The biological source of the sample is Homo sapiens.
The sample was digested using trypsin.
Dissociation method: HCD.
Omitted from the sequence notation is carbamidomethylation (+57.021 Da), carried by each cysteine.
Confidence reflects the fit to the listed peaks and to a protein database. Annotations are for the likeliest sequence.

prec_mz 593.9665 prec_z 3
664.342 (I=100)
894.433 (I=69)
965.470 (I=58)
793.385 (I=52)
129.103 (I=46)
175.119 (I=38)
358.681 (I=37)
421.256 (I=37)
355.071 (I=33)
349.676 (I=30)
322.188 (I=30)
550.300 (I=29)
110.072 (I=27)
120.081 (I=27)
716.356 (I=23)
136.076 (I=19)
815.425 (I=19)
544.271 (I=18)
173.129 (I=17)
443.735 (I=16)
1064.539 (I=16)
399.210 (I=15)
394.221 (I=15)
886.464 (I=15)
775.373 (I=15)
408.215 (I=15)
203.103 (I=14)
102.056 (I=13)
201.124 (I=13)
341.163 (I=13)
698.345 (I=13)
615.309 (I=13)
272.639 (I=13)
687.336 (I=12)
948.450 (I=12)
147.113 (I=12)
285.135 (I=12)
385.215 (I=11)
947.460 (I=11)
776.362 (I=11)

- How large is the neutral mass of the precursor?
  Taking the proton mass 1.00728 off the m/z and then multiplying by 3 gives 1778.878 Da.

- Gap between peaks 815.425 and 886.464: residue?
  They sit 71.039 apart, and that matches alanine (A) (residue mass 71.037).

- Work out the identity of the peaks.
  664.342 [y5], 894.433 [y7], 965.470 [y8], 793.385 [y6], 175.119 [y1], 358.681 [b6 2+], 421.256 [y3], 349.676 [b6-H2O 2+], 322.188 [y2], 550.300 [y4], 110.072 [imm. H], 120.081 [imm. F], 716.356 [b6], 815.425 [b7], 544.271 [b4], 173.129 [int. TV-CO], 443.735 [b8 2+], 1064.539 [y9], 399.210 [b7-H2O 2+], 886.464 [b8], 775.373 [y6-H2O], 408.215 [b7 2+], 102.056 [imm. E], 201.124 [int. TV], 698.345 [b6-H2O], 615.309 [b5], 272.639 [b4 2+], 948.450 [y8-NH3], 285.135 [int. FH], 947.460 [y8-H2O], 776.362 [y6-NH3]

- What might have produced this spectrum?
  KMFHATVATENEVFR
Confidence: 0.99